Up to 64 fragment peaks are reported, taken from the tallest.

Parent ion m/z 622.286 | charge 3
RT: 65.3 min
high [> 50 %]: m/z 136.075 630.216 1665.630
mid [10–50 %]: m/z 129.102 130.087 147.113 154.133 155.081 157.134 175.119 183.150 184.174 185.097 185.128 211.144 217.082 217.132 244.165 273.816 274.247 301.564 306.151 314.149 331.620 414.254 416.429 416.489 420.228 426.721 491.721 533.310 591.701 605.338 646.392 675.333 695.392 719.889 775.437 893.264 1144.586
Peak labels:
| m/z | ion |
|---|---|
| 147.11 | y1 |
| 420.23 | y4 |
| 533.31 | y5 |
| 646.39 | y6 |
| 775.44 | y7 |
| 630.22 | b5 |
| 129.10 | y1-H2O |
| 130.09 | y1-NH3 |
Proposed sequence: M[Oxidation]HDTEPFSEELLAAMK (high, 90%)
Modifications: oxidation on M1
Chemical formula: C80H125N19O28S2
Calculated monoisotopic mass: 1863.8383 Da
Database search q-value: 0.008
Protein: G protein alpha o subunit (Galphao, P16378)
Protein positions: 114-129
Protein's organism: Drosophila melanogaster
Observed mass: 1863.836 Da

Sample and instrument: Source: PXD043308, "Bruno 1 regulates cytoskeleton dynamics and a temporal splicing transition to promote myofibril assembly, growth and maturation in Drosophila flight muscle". Material from Drosophila melanogaster was analysed. Sample conditions: material: flight muscle. The peptides result from digestion with trypsin. Mass spectrometer: Q Exactive HF. Fragmentation method: HCD.